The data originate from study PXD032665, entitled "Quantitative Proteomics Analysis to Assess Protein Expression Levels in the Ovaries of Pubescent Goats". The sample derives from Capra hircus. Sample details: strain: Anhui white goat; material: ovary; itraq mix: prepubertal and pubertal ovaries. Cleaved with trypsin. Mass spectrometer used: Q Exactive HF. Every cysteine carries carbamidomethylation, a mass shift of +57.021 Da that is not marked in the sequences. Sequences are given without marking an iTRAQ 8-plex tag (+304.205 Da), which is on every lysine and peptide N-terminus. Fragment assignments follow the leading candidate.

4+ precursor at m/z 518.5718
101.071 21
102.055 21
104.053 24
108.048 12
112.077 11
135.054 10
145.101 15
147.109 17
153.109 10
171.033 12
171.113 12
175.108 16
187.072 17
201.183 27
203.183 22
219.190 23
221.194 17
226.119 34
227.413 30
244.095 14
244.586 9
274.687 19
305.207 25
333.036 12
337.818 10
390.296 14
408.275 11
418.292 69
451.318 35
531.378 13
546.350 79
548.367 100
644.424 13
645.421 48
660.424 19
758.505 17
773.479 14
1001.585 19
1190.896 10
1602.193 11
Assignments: {"y_1": 451.318, "y_2": 548.367, "y_2^2+": 274.687, "y_4": 773.479, "b_1": 418.292, "b_2": 546.350, "b_3": 645.421, "b_4": 758.505, "b_7": 1001.585, "a_1": 390.296, "internal LG": 171.113, "internal GE": 187.072, "internal PQ": 226.119, "imm. Q": 101.071, "imm. E": 102.055}
First choice: LQVLGEGLLAPQPK
Certainty: confident, 99%
Mods: only the fixed ones | Calculated monoisotopic mass: 2070.2662 Da | Matched intensity: 57% | Cleavages seen: 8 of 13 | Observed mass: 2070.258 Da | Order taken from the database: G5-G7, L8-A10, P11-Q12